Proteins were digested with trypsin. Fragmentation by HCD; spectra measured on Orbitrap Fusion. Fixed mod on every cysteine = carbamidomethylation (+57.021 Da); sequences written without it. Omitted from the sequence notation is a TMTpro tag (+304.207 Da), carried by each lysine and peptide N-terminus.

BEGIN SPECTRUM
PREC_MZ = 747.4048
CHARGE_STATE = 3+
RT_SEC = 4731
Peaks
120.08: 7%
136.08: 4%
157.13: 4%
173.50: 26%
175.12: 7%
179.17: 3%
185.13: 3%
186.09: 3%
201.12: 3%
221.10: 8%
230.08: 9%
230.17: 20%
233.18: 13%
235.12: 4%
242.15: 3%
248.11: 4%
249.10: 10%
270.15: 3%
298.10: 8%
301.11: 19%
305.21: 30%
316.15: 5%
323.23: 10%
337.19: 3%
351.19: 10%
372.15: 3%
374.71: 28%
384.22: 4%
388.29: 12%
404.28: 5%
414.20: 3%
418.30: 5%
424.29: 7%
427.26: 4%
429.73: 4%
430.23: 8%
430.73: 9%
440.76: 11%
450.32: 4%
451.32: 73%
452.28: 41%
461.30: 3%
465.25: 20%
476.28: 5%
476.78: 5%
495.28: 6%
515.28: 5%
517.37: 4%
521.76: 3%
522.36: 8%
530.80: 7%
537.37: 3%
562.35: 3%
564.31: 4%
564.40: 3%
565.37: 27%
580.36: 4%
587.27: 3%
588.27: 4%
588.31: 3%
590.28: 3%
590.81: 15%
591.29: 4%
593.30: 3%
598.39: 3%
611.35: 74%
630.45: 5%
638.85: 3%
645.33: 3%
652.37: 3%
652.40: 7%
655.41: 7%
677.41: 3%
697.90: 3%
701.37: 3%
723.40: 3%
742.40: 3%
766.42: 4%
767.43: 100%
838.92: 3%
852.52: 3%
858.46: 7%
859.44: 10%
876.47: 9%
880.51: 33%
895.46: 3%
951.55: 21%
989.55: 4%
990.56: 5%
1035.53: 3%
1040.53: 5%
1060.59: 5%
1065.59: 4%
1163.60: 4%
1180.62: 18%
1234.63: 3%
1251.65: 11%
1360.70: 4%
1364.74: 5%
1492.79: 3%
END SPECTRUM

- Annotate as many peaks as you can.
  * 120.08 = Imm-F
* 157.13 = internal IA-CO
* 185.13 = internal IA
* 186.09 = internal AN
* 201.12 = internal IS
* 230.08 = internal ND
* 242.15 = internal LQ
* 298.10 = internal HC
* 301.11 = internal AND
* 305.21 = whole tag
* 316.15 = internal ISD
* 372.15 = internal ANDA
* 374.71 = y3(2+)
* 414.20 = internal DIAN
* 424.29 = a1
* 430.23 = y4-NH3(2+)
* 430.73 = y4-NH3(2+) iso1
* 451.32 = y1
* 452.28 = b1
* 495.28 = y5(2+)
* 530.80 = y6(2+)
* 537.37 = a2
* 565.37 = b2
* 588.31 = y7(2+)
* 611.35 = y2
* 645.33 = y8(2+)
* 652.40 = b3
* 767.43 = b4
* 852.52 = a5
* 858.46 = y4-H2O
* 859.44 = y4-NH3
* 876.47 = y4
* 880.51 = b5
* 951.55 = b6
* 989.55 = y5
* 1060.59 = y6
* 1065.59 = b7
* 1163.60 = b8-NH3
* 1180.62 = b8
* 1234.63 = b9-NH3
* 1251.65 = b9
* 1360.70 = y9
* 1364.74 = b10
* 1492.79 = b11

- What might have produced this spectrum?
  FISDIANDALQHCK
Conf.: confident
Runners-up: none

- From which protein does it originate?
  Transcription initiation factor TFIID subunit 10 (Taf10, A6I7M8), residues 162 to 175.

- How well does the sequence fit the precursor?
  Theoretical m/z = 747.4045, thus error = +0.4 ppm.

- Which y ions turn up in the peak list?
  y1, y2, y3, y4, y5, y6, y7, y8 and y9.

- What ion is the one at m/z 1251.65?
  The ion b9 accounts for m/z 1251.65: the first 9 residues (FISDIANDA), charge 1+.